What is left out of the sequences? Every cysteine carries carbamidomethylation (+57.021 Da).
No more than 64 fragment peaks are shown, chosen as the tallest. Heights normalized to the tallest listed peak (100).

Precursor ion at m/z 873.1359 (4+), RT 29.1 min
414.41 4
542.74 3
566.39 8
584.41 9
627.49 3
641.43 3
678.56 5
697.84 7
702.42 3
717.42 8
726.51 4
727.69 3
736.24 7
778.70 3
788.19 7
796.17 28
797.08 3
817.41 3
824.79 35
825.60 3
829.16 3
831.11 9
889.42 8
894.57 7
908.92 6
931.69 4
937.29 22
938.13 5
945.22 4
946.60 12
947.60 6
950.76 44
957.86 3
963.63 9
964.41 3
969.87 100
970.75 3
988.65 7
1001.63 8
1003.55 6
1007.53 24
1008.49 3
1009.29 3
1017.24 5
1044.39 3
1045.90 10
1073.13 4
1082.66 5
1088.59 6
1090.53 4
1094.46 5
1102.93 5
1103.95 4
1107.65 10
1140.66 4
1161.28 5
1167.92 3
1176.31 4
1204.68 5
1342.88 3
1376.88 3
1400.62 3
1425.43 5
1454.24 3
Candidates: unknown
Precursor neutral mass: 3488.514 Da

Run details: This sample is of Homo sapiens origin. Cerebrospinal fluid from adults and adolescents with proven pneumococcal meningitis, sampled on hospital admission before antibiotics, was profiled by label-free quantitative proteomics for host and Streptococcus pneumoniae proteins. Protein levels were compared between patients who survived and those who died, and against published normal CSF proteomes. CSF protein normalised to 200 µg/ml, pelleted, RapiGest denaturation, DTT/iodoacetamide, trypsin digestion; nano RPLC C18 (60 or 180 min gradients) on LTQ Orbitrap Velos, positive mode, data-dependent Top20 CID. Experimental condition: material: cerebrospinal fluid; clinical group: pneumococcal meningitis; time: hospital admission, before antibiotics. The proteins were cleaved with trypsin. Fragmented by CID. Expect fragment mass errors of up to 0.5 m/z.